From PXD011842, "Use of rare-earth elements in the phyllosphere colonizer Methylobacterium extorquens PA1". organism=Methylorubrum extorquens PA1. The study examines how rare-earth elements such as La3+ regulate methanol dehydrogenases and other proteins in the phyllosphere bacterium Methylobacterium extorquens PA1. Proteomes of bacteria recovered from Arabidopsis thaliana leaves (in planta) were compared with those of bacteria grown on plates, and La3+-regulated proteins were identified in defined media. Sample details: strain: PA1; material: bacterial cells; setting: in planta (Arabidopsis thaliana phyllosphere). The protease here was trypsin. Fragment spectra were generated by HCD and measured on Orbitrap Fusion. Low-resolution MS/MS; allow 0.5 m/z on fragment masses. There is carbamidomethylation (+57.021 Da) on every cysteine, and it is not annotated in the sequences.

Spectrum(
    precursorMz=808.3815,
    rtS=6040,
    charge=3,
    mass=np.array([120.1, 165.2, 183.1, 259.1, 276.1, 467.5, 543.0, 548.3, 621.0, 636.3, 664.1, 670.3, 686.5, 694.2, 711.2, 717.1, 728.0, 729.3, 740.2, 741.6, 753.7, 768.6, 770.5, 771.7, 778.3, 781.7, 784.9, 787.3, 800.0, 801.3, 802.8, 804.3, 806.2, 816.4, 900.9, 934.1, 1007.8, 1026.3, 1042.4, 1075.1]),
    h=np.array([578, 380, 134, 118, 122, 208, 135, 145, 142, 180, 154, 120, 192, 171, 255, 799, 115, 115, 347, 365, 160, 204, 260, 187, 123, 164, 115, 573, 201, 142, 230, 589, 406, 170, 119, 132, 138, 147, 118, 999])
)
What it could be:
1. FQPGETWVTFSDLVMHGAMGGR, 60%
2. something else, 40%
Observed mass: 2422.123 Da
Labelled peaks: imm(F) at 120.1, b2-17 at 259.1, b2 at 276.1, y6 at 548.3, y20(3+) at 717.1, y14(2+) at 740.2, b14(2+) at 804.3, y8 at 816.4, y19(2+) at 1026.3